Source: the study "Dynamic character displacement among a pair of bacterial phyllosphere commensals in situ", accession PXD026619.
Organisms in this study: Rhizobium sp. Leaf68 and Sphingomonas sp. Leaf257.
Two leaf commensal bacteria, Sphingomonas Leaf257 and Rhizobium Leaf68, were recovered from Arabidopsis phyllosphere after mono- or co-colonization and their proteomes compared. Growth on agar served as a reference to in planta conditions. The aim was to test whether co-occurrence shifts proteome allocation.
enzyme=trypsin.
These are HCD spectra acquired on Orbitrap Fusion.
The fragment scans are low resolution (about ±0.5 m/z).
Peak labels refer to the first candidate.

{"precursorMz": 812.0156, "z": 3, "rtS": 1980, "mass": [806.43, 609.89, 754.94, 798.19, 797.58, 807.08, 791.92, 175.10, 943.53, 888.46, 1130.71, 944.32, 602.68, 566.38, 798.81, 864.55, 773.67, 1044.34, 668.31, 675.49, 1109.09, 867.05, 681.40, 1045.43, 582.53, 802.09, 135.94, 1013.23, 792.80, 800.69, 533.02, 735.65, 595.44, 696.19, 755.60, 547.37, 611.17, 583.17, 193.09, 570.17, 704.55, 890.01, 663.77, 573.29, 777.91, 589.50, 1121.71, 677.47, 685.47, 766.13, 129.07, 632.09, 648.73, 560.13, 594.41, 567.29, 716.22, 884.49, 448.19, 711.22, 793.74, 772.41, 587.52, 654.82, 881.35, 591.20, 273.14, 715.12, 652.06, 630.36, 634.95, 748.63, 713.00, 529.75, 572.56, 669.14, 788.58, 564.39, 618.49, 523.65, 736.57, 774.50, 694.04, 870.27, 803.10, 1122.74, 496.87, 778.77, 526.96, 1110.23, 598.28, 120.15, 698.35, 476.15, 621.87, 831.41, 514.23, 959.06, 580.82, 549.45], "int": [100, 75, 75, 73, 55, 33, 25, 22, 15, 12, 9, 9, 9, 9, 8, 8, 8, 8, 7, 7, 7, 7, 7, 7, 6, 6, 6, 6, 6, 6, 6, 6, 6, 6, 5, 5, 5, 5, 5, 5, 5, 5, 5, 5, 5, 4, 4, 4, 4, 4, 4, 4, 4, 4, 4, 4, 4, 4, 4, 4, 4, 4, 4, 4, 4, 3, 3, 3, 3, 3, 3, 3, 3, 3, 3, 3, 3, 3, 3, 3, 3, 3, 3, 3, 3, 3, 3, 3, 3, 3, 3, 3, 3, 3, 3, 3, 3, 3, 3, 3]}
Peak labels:
175.10  y1 +R
448.19  y4 +TGD
611.17  y5 +Y
668.31  y6 +G
831.41  y7 +Y
888.46  y8 +G
566.38  y10²⁺ +SR
609.89  y11²⁺ +S
754.94  y21³⁺
881.35  b8
1130.71  b21²⁺
602.68  b17-H2O³⁺
806.43  p-H2O³⁺
669.14  y6 M+1
Suggested sequence: (carb)-EAYRGSSSYGDSSRGYGYTGDR 40%
Neutral mass: 2433.025 Da